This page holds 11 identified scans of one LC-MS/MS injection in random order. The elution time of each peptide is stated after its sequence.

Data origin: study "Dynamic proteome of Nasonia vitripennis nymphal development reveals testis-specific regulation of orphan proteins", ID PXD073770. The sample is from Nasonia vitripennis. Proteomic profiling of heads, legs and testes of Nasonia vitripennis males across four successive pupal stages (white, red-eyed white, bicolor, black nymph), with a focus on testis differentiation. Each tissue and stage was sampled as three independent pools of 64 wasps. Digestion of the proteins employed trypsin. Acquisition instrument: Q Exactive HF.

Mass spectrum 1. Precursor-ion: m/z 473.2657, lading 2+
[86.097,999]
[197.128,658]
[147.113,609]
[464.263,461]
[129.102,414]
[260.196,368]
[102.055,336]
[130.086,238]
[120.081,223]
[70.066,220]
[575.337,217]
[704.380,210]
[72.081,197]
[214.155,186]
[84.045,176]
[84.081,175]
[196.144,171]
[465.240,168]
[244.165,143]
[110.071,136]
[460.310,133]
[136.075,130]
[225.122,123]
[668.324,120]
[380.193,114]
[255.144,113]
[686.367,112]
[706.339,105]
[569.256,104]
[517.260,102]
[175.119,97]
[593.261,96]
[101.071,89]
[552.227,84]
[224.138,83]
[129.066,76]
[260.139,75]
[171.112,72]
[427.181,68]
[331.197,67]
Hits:
#1 QLEDTVLK | 99%
Labelled peaks: imm. L/I at 86.097; y(1) at 147.113; p-18(2+) at 464.263; y(1)-18 at 129.102; y(2) at 260.196; imm. E at 102.055; y(1)-17 at 130.086; y(5) at 575.337; y(6) at 704.380; imm. V at 72.081; a(2) at 214.155; imm. E-18 at 84.045; imm. K-17 at 84.081; y(4) at 460.310; b(2)-17 at 225.122; b(6)-18 at 668.324; y(6)-18 at 686.367; b(5)-18 at 569.256; a(1) at 101.071; b(2)-18 at 224.138
tR = 37.4 min

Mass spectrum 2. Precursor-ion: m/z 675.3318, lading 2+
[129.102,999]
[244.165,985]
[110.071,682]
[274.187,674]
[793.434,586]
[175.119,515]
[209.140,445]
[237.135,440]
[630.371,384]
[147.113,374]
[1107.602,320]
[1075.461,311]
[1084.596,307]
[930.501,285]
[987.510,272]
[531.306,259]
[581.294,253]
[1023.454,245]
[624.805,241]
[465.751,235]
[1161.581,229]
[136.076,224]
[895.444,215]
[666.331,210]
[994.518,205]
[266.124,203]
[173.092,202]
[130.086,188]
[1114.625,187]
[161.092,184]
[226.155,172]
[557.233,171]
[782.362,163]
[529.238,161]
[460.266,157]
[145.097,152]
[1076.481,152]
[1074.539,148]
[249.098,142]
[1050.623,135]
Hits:
#1 TSSSGHYVAWVR | 99%
Labelled peaks: imm. H at 110.071; y(2) at 274.187; y(6) at 793.434; y(1) at 175.119; y(5) at 630.371; y(7) at 930.501; y(8) at 987.510; y(4) at 531.306; y(10)(2+) at 581.294; y(11)(2+) at 624.805; y(7)(2+) at 465.751; y(10) at 1161.581; imm. Y at 136.076; p-18(2+) at 666.331; a(2) at 161.092; b(6) at 557.233; a(6) at 529.238; y(3) at 460.266; b(10) at 1076.481; y(9) at 1074.539
Probably co-isolated: HVVQNGM[Oxidation]IVIPK (2+), giving y(1) at 147.113; b(2) at 237.135; y(2) at 244.165; b(7) at 782.362; b(8) at 895.444; b(9) at 994.518; b(10) at 1107.602; y(10) at 1114.625
tR = 34.6 min

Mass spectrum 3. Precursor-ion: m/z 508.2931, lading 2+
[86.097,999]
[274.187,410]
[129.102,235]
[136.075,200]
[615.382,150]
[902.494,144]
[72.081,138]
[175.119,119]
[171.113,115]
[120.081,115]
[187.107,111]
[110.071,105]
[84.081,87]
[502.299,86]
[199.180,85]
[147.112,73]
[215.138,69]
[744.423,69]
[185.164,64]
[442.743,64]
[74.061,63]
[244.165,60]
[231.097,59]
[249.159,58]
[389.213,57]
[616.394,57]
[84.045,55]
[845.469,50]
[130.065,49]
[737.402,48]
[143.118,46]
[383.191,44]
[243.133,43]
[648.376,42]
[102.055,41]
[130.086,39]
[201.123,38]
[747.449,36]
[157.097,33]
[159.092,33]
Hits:
#1 IGTELIDVR | 99%
Labelled peaks: imm. L/I at 86.097; y(2) at 274.187; y(5) at 615.382; y(8) at 902.494; imm. V at 72.081; y(1) at 175.119; b(2) at 171.113; y(4) at 502.299; internal EL-28 at 215.138; y(6) at 744.423; y(8)-18(2+) at 442.743; imm. T at 74.061; a(3) at 244.165; internal TE at 231.097; y(3) at 389.213; imm. E-18 at 84.045; y(7) at 845.469; a(2) at 143.118; b(4)-18 at 383.191; internal EL at 243.133; imm. E at 102.055
tR = 55.0 min

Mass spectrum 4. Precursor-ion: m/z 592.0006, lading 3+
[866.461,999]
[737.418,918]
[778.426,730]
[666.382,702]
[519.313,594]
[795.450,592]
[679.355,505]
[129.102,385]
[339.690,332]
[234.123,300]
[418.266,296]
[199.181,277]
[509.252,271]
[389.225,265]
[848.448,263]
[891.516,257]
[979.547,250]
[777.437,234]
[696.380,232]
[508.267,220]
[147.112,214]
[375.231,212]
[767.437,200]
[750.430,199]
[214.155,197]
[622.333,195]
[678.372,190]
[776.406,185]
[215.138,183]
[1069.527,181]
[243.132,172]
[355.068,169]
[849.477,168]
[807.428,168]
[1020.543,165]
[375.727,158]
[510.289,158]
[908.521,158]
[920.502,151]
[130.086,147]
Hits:
#1 QLFHLGVIEAFTGTLK | 99%
Labelled peaks: y(8) at 866.461; y(7) at 737.418; b(7)-17 at 778.426; y(6) at 666.382; y(5) at 519.313; b(7) at 795.450; b(6)-17 at 679.355; y(1)-18 at 129.102; b(6)-18(2+) at 339.690; y(4) at 418.266; b(4)-17 at 509.252; y(8)-18 at 848.448; b(8)-17 at 891.516; y(9) at 979.547; b(7)-18 at 777.437; b(6) at 696.380; b(4)-18 at 508.267; y(1) at 147.112; a(2) at 214.155; b(5)-17 at 622.333; b(6)-18 at 678.372; internal TL at 215.138; internal IE at 243.132; b(9)-17 at 1020.543; b(9)-18(2+) at 510.289; y(1)-17 at 130.086
tR = 83.0 min

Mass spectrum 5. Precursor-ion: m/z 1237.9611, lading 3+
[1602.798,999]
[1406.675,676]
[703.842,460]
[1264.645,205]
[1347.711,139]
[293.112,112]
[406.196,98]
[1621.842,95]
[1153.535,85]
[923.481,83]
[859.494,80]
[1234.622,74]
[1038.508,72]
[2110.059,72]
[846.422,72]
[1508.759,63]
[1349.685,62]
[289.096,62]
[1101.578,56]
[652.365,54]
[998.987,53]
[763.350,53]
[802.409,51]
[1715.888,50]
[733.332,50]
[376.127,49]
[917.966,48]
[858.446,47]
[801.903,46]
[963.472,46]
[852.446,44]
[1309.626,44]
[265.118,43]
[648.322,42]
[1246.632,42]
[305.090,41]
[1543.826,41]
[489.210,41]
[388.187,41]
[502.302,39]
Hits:
#1 EYILEDPKLYPFLSC[Carbamidomethyl]GALPVPGVDDAAEFASTVK | 99%
Labelled peaks: y(16) at 1602.798; y(14) at 1406.675; y(14)(2+) at 703.842; b(10) at 1264.645; b(2) at 293.112; b(3) at 406.196; b(13) at 1621.842; y(11) at 1153.535; y(9) at 923.481; y(10) at 1038.508; b(18) at 2110.059; b(14)-17(2+) at 846.422; b(12) at 1508.759; internal C[Carbamidomethyl]GA at 289.096; b(9) at 1101.578; y(6) at 652.365; b(17)(2+) at 998.987; b(6) at 763.350; y(16)(2+) isotope at 802.409; y(17) at 1715.888; internal SC[Carbamidomethyl]GA at 376.127; y(17)(2+) at 858.446; y(16)(2+) at 801.903; b(16)(2+) at 963.472; y(8) at 852.446; y(13) at 1309.626; a(2) at 265.118; b(5) at 648.322; b(10)-18 at 1246.632; internal SC[Carbamidomethyl]G at 305.090; b(3)-18 at 388.187; internal PKLY at 502.302
tR = 87.5 min

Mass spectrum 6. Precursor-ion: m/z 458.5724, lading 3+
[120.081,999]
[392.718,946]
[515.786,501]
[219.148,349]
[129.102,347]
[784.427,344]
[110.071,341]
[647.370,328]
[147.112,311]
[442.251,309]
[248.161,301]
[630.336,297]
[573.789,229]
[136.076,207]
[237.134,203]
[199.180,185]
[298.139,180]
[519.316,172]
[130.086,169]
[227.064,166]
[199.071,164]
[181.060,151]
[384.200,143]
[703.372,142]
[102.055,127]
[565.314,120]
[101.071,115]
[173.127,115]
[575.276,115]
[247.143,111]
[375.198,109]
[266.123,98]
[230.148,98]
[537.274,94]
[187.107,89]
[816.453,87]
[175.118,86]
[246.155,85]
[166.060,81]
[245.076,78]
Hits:
#1 EDVFVHQSAITK | 99%
Labelled peaks: imm. F at 120.081; y(7)(2+) at 392.718; y(9)(2+) at 515.786; internal VF-28 at 219.148; y(1)-18 at 129.102; y(7) at 784.427; imm. H at 110.071; y(6) at 647.370; y(1) at 147.112; y(8)(2+) at 442.251; y(2) at 248.161; internal VH at 237.134; y(5) at 519.316; y(1)-17 at 130.086; b(2)-18 at 227.064; y(7)-17(2+) at 384.200; a(1) at 102.055; y(10)(2+) at 565.314; imm. Q at 101.071; internal VF at 247.143; internal HQ at 266.123; y(2)-18 at 230.148; b(2) at 245.076
tR = 35.2 min

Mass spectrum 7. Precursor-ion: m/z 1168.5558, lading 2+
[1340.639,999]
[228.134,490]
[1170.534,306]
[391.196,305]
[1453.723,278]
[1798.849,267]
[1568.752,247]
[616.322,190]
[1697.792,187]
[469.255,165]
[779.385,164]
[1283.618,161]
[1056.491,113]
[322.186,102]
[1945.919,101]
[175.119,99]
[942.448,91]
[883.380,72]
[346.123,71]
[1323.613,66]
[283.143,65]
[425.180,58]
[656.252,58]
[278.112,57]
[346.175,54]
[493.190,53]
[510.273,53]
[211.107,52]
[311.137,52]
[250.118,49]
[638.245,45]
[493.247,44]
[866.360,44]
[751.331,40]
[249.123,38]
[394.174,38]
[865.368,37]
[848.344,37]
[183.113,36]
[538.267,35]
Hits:
#1 LNYFTEDIGLNNYYFFFR | 99%
Labelled peaks: y(10) at 1340.639; b(2) at 228.134; y(8) at 1170.534; b(3) at 391.196; y(11) at 1453.723; y(14) at 1798.849; y(12) at 1568.752; y(4) at 616.322; y(13) at 1697.792; y(3) at 469.255; y(5) at 779.385; y(9) at 1283.618; y(7) at 1056.491; y(2) at 322.186; y(15) at 1945.919; y(1) at 175.119; y(6) at 942.448; b(7) at 883.380; internal TED at 346.123; y(10)-17 at 1323.613; internal YF-28 at 283.143; internal NYF at 425.180; internal NY at 278.112; internal FTED at 493.190; a(4) at 510.273; b(2)-17 at 211.107; internal YF at 311.137; internal NY-28 at 250.118; b(7)-17 at 866.360; b(6)-17 at 751.331; internal FT at 249.123; b(7)-18 at 865.368; b(4) at 538.267
tR = 89.2 min

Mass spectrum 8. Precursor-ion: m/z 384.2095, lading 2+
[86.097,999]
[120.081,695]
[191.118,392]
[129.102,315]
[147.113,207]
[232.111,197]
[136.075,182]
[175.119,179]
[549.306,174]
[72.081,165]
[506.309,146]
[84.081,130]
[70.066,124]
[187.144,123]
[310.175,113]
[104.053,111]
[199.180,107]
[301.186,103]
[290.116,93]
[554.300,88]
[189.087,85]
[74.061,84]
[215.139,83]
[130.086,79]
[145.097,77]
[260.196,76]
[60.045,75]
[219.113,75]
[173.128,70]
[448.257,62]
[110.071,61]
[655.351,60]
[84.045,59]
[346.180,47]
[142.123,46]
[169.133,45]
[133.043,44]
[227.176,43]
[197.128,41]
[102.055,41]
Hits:
#1 AFTGMLK | 95%
Labelled peaks: imm. L/I at 86.097; imm. F at 120.081; a(2) at 191.118; y(1)-18 at 129.102; y(1) at 147.113; y(5) at 549.306; imm. K-17 at 84.081; imm. M at 104.053; internal TGM at 290.116; imm. T at 74.061; y(1)-17 at 130.086; y(2) at 260.196; b(2) at 219.113; y(4) at 448.257
tR = 41.4 min

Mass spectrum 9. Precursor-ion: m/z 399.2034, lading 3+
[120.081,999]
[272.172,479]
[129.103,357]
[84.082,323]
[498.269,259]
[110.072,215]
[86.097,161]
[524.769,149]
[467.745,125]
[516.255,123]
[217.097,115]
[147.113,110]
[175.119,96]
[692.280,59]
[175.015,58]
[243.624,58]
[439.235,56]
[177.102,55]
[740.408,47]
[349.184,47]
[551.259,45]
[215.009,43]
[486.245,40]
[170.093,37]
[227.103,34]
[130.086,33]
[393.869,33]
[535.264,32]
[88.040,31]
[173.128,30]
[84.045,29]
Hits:
#1 FNGHNKPEPR | 99%
Labelled peaks: imm. F at 120.081; y(2) at 272.172; imm. K-17 at 84.082; y(4) at 498.269; imm. H at 110.072; y(9)(2+) at 524.769; y(8)(2+) at 467.745; y(9)-17(2+) at 516.255; y(1) at 175.119; y(7)(2+) at 439.235; y(6) at 740.408; internal PE at 227.103; imm. E-18 at 84.045
tR = 7.2 min

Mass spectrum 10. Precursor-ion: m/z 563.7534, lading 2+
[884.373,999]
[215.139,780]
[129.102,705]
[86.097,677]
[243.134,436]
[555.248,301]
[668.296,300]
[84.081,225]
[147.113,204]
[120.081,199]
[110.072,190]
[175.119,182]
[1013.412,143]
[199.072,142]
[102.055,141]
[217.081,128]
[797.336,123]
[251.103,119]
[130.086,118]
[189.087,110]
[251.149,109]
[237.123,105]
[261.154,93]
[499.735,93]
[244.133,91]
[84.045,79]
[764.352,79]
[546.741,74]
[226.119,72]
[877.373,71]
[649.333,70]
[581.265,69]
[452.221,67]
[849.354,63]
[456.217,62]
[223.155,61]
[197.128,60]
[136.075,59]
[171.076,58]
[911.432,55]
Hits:
#1 LESESENYR | 99%
Labelled peaks: y(7) at 884.373; a(2) at 215.139; imm. L/I at 86.097; b(2) at 243.134; p-17(2+) at 555.248; y(5) at 668.296; y(1) at 175.119; y(8) at 1013.412; internal ES-18 at 199.072; imm. E at 102.055; internal ES at 217.081; y(6) at 797.336; internal ES-28 at 189.087; imm. E-18 at 84.045; y(4) at 581.265; y(3) at 452.221; imm. Y at 136.075
tR = 17.7 min

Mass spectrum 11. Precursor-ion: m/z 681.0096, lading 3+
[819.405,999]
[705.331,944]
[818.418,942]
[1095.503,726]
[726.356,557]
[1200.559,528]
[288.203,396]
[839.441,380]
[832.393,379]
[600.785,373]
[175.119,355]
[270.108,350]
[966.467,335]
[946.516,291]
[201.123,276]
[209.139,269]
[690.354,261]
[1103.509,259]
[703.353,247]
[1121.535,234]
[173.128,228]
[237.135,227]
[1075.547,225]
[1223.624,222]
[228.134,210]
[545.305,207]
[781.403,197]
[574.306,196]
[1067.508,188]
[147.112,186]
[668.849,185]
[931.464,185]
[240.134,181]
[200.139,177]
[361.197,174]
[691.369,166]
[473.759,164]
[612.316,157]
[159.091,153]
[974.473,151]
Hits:
#1 GRLSFEEFEKLC[Carbamidomethyl]QELR | 99%
Labelled peaks: b(7) at 819.405; y(5) at 705.331; y(6) at 818.418; b(9) at 1095.503; y(2) at 288.203; y(1) at 175.119; b(8) at 966.467; y(7) at 946.516; internal LS at 201.123; b(6) at 690.354; internal LS-28 at 173.128; y(8) at 1075.547; b(10) at 1223.624; y(4) at 545.305; a(9) at 1067.508; b(11)(2+) at 668.849; y(7)(2+) at 473.759; b(10)(2+) at 612.316
Probably co-isolated: HVINFDLPGDVEEYVHR (3+), giving b(2) at 237.135; y(4) at 574.306; y(5) at 703.353; b(6) at 726.356; y(6) at 832.393; b(7) at 839.441; y(7) at 931.464; y(9) at 1103.509; y(10) at 1200.559
tR = 73.2 min